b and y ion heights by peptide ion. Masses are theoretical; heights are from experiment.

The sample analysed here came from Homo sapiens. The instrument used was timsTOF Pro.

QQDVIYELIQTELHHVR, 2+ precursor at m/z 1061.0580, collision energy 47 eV
257.124(57) = b2
372.151(100) = b3
411.246(60) = y3
471.220(86) = b4
548.305(72) = y4
584.304(64) = b5
661.389(90) = y5
747.367(35) = b6
790.432(93) = y6
876.410(79) = b7
891.480(56) = y7
989.494(51) = b8
1019.538(15) = y8
1132.622(46) = y9
1245.706(47) = y10

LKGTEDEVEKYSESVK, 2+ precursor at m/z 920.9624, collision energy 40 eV
529.298(78) = b5
549.288(63) = y5
644.325(61) = b6
712.351(19) = y6
773.368(42) = b7
840.446(100) = y7
1001.479(39) = b9
1068.557(42) = y9

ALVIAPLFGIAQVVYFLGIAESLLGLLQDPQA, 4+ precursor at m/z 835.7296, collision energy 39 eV
284.197(48) = b3
315.166(67) = y3
397.281(45) = b4
430.193(60) = y4
468.318(100) = b5
671.336(57) = y6
784.420(56) = y7
825.523(25) = b8
841.441(29) = y8
882.545(26) = b9
954.525(25) = y9
995.629(21) = b10

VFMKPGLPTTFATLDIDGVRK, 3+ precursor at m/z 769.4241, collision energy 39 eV
247.144(100) = b2
435.749(55) = b8++
458.267(55) = y8++
459.304(98) = y4
506.280(66) = b4
508.790(57) = y9++
536.797(71) = b10++
574.331(52) = y5
603.332(27) = b5
617.843(46) = y11++
645.849(64) = b12++
668.367(26) = y12++
687.415(89) = y6
696.373(94) = b13++
718.891(30) = y13++
767.417(49) = y14++
773.438(65) = b7
802.442(97) = y7
823.959(38) = y15++
870.491(21) = b8
900.996(64) = y17++
915.526(69) = y8
965.044(80) = y18++
971.538(86) = b9
1016.573(68) = y9
1030.564(28) = y19++
1072.586(49) = b10
1087.611(21) = y10
1219.654(38) = b11
1234.679(21) = y11
1335.727(27) = y12
1391.739(12) = b13
1533.827(38) = y14

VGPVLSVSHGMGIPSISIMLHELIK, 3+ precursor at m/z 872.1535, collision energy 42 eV
254.150(23) = b3
260.197(20) = y2
353.218(21) = b4
373.281(9) = y3
442.257(15) = y7++
466.302(17) = b5
498.799(28) = y8++
502.324(13) = y4
542.315(45) = y9++
553.334(36) = b6
561.292(17) = b12++
598.857(43) = y10++
617.834(8) = b13++
639.382(25) = y5
642.373(16) = y11++
652.403(14) = b7
666.361(24) = b14++
690.900(100) = y12++
709.877(17) = b15++
739.435(10) = b8
752.466(30) = y6
766.419(26) = b16++
775.952(16) = y14++
866.477(19) = b18++
876.494(42) = b9
883.507(25) = y7
933.515(9) = b10
938.513(17) = y17++
982.029(12) = y18++
988.539(8) = b20++
996.591(19) = y8
1031.563(17) = y19++
1057.068(23) = b21++
1064.556(13) = b11
1075.079(17) = y20++
1083.623(15) = y9
1121.577(25) = b12
1121.590(14) = b22++
1131.621(15) = y21++
1178.132(20) = b23++
1229.682(16) = y23++
1234.661(32) = b13
1234.674(8) = b24++
1258.192(9) = y24++
1380.792(9) = y12

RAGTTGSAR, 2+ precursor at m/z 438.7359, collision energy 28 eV
487.262(37) = b5
544.284(41) = b6
631.316(54) = b7
649.326(24) = y7
702.353(39) = b8
720.363(100) = y8

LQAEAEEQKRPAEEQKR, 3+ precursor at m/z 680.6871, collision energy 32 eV
242.150(68) = b2
313.187(45) = b3
442.230(46) = b4
507.278(73) = y8++
560.315(24) = y4
635.355(61) = y10++
699.876(8) = y11++
764.397(27) = y12++
771.352(29) = b7
799.916(42) = y13++
864.437(25) = y14++
869.424(56) = b15++
899.956(100) = y15++
963.985(37) = y16++
1013.549(15) = y8